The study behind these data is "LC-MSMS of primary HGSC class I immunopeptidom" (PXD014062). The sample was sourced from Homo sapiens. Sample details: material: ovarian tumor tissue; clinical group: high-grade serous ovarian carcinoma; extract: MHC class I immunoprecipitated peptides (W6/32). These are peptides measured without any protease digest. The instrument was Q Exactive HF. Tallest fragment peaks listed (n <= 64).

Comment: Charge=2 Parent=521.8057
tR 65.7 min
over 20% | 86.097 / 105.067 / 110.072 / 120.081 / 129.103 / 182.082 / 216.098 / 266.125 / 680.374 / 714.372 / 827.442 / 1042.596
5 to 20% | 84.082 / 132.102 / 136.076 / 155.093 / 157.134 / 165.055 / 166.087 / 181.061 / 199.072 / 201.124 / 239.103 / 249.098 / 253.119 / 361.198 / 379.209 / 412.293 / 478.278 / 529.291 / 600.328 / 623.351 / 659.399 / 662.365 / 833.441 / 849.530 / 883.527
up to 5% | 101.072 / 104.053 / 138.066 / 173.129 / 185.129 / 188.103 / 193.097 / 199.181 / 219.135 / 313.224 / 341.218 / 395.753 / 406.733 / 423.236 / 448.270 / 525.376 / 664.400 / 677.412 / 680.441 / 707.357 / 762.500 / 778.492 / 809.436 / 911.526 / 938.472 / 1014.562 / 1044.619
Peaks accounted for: Imm-H at 110.072; Imm-L/I at 86.097; Imm-F at 120.081; b(2) at 266.125; y(2) at 253.119; b(6)-H2O at 659.399; y(1) at 166.087; Imm-K-NH3 at 84.082; b(4) at 478.278; b(2)-NH3 at 249.098; b(3) at 379.209; internal IVKA at 412.293; b(3)-H2O at 361.198; Imm-Q at 101.072; internal QIV at 341.218; y(6) at 664.400; b(6) at 677.412; internal KAL at 313.224; b(7)++ at 395.753
Ranking:
- HQIVKALSF - high
Intensity explained: 34%
Bond coverage: 6 of 8
Source protein: N-terminal kinase-like protein (SCYL1, Q96KG9)